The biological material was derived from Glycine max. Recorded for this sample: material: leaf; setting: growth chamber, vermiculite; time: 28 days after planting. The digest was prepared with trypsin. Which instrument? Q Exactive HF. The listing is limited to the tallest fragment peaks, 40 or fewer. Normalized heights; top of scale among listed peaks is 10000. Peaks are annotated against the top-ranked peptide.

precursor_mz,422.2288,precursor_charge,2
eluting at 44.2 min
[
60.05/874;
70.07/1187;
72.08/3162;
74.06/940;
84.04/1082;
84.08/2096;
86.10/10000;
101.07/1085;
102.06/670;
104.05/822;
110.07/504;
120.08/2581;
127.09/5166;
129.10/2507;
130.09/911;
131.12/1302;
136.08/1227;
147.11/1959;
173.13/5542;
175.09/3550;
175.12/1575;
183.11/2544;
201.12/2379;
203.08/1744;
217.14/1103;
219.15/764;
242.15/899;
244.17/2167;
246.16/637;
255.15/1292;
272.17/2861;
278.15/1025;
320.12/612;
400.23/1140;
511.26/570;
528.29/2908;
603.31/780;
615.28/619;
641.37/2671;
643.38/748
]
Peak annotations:
  70.07 imm. P
  84.04 imm. Q-NH3
  86.10 imm. L/I
  101.07 imm. Q
  104.05 imm. M
  175.09 a2
  175.12 y1
  203.08 b2
  255.15 y2-NH3
  272.17 y2
  400.23 y3
  511.26 y4-NH3
  528.29 y4
  641.37 y5
Proposed peptides:
* AMIQQPR | 99%
Monoisotopic mass: 842.4433 Da
Error: -0.2 ppm
Cleavages seen: 5 of 6
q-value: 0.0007